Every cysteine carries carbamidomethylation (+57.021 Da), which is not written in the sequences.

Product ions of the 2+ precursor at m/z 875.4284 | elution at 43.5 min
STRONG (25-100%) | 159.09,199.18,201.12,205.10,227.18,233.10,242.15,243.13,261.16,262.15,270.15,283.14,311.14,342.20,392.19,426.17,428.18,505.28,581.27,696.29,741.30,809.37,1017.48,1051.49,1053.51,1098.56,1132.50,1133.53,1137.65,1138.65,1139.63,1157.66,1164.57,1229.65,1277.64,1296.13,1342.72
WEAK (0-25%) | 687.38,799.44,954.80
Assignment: LLDYIDSFYDIMNK
Probability: 99%
Next best: none found
Mods: none
Chemical formula: C81H120N16O25S
Mass error: +5.2 ppm
Precursor neutral mass: 1748.842 Da
Assignments: y2 +NK at 261.16, y4 +IM at 505.28, y8 at 1017.48, y9 +D at 1132.50, b2 +LL at 227.18, b3 +D at 342.20, a2 at 199.18, int. FYD at 426.17

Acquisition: Conditions of this sample: organism: Plasmodium falciparum; strain: NF54; extract: streptavidin pull-down of biotinylated proteins; method: nanoLC-MS/MS Orbitrap Exploris 480 DDA positive mode. Enzyme: trypsin. Ion dissociation was performed by HCD.